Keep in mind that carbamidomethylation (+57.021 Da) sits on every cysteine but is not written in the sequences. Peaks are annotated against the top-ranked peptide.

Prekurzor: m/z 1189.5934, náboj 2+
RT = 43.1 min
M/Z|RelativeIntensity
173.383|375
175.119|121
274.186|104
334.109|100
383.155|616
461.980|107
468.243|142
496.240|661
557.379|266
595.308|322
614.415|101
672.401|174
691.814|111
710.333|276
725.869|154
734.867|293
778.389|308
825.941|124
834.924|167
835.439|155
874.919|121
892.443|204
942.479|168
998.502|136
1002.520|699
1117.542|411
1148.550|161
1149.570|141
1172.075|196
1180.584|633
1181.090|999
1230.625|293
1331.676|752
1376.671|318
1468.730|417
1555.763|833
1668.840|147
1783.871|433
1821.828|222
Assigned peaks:
m/z 175.119: y1 +R
m/z 274.186: y2 +V
m/z 557.379: y5 +VAL
m/z 672.401: y6 +D
m/z 1002.520: y9 +SQD
m/z 1117.542: y10 +D
m/z 1230.625: y11 +L
m/z 1331.676: y12 +T
m/z 1468.730: y13 +H
m/z 734.867: y13^2
m/z 1555.763: y14 +S
m/z 778.389: y14^2
m/z 1668.840: y15 +I
m/z 834.924: y15^2
m/z 1783.871: y16 +D
m/z 892.443: y16^2
m/z 998.502: y18^2 +LV
m/z 383.155: b4
m/z 496.240: b5 +L
m/z 595.308: b6 +V
m/z 710.333: b7 +D
m/z 1148.550: b11
m/z 1376.671: b13 +LD
m/z 1821.828: b17
m/z 725.869: y13-H2O^2
m/z 468.243: a5
m/z 1180.584: parent-H2O^2
m/z 1181.090: parent-NH3^2
Plausible peptides:
1) VN[Ammonia-loss]GELVDISHTLDSQDDVALVR (favoured)
Observed mass: 2377.172 Da

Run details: Sample organism: Ferrimicrobium acidiphilum DSM 19497. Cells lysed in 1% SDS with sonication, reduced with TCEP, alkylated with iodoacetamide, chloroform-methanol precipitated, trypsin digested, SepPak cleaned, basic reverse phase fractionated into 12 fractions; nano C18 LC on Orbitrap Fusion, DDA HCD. Conditions of this sample: strain: DSM 19497; material: cells. Digested with trypsin. Which instrument and fragmentation? Orbitrap Fusion and HCD.